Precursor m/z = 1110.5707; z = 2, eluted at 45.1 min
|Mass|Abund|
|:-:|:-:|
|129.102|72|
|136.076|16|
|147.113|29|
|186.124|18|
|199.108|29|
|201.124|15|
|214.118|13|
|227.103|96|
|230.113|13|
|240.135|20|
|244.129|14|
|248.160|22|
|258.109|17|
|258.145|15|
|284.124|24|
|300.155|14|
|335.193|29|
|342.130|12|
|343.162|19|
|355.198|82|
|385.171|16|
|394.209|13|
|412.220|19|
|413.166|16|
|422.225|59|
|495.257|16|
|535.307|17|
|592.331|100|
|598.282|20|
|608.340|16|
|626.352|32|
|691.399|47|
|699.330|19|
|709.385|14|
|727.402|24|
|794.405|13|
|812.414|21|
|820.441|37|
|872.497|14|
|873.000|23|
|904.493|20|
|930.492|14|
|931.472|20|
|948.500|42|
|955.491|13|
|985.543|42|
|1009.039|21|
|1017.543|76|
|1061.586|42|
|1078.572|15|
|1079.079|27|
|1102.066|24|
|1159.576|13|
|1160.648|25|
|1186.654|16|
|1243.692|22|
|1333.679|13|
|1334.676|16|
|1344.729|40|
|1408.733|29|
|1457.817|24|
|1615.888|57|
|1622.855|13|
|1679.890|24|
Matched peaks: 147.113: y1, 248.160: y2, 335.193: y3, 422.225: y4, 535.307: y5, 592.331: y6, 691.399: y7, 820.441: y8, 948.500: y9, 1061.586: y10, 1160.648: y11, 1408.733: y13, 1622.855: y15, 1679.890: y16, 904.493: y17^2, 1017.543: y19^2, 284.124: b3, 413.166: b4, 598.282: b6, 699.330: b7, 812.414: b8, 1159.576: b11, 129.102: y1-H2O, 930.492: y9-H2O, 931.472: y9-NH3, 1243.692: y12-CH4SO, 1344.729: y13-CH4SO, 1457.817: y14-CH4SO, 1615.888: y16-CH4SO, 872.497: y17-CH4SO^2, 985.543: y19-CH4SO^2, 794.405: b8-H2O, 385.171: a4, 1078.572: prec-CH4SO^2, 1102.066: prec-NH3^2, 186.124: int. KG, 199.108: int. PE-CO, 201.124: int. LS, 227.103: int. PE, 230.113: int. QE-CO, 240.135: int. EK-H2O, 258.109: int. QE, 258.145: int. EK, 342.130: int. DPE, 355.198: int. PEK, 412.220: int. PEKG, 626.352: int. PEKGTL, 873.000: y17-CH4SO^2 13C, 1079.079: prec-CH4SO^2 13C
Top hit: ADPEKGTLTM[+15.9949]VIQEVGLSSTK
Match confidence: confident, 99%
Elemental formula: C94H162N24O35S; Monoisotopic mass: 2219.1355 Da; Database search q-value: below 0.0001

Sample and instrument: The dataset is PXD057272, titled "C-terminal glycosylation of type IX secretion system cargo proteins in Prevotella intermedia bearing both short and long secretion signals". Taxon: Prevotella intermedia ATCC 25611 = DSM 20706. Experimental condition: strain: ATCC 25611; medium: brain-heart infusion and tryptic soy broth with hemin, vitamin K and cysteine; time: 24 h growth. Cleaved with trypsin. The instrument was Orbitrap Fusion Lumos.